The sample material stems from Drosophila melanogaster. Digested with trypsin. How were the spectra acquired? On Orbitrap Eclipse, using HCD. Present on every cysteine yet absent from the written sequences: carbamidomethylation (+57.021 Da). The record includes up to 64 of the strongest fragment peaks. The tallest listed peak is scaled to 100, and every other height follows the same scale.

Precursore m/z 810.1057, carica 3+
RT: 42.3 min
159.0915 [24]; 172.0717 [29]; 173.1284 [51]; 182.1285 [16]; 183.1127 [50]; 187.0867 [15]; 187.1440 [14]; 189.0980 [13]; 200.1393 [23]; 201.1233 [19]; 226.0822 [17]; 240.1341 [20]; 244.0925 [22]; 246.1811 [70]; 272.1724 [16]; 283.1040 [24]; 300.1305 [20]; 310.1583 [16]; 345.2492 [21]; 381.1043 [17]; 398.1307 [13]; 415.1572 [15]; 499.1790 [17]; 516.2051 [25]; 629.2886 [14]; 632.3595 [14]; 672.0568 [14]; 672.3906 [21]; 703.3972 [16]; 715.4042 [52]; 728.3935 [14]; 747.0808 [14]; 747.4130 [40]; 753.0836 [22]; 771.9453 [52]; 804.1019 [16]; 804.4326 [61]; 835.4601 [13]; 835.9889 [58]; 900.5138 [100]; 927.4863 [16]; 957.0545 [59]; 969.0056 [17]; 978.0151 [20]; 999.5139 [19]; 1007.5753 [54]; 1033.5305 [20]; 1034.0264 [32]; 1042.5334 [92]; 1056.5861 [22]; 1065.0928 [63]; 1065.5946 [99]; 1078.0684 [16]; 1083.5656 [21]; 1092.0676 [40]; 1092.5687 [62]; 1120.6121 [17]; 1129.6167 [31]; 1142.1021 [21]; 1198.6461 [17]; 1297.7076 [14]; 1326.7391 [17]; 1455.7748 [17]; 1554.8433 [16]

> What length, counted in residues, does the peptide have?
Length: 22 residues.

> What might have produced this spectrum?
* GNQDTIEKLTVRIQEAGTEVVK - 99%

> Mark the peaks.
900.51: y16²⁺ | 1065.59: y19²⁺ iso1 | 1042.53: b19²⁺ | 246.18: y2 | 1065.09: y19²⁺ | 1092.57: b20²⁺ iso1 | 804.43: parent-NH3³⁺ | 957.05: y17²⁺ | 835.99: y15²⁺ | 1007.58: y18²⁺ | 771.95: y14²⁺ | 715.40: y13²⁺ | 173.13: y3²⁺ | 183.11: TV-H2O internal | 1092.07: b20²⁺ | 1034.03: b19-NH3²⁺ | 172.07: b2 | 516.21: b5 | 283.10: b3-NH3 | 753.08: y20³⁺ | 244.09: QD internal | 1056.59: y19-NH3²⁺ | 345.25: y3 | 1033.53: b19-H2O²⁺ | 300.13: b3 | 978.02: b18²⁺ | 201.12: TV internal | 999.51: b9 | 1120.61: y20-NH3²⁺ | 969.01: b18-H2O²⁺ | 499.18: b5-NH3 | 703.40: y7 | 804.10: parent-H2O³⁺ | 927.49: b17²⁺ | 415.16: b4 | 632.36: y6 | 629.29: b6 | 398.13: b4-NH3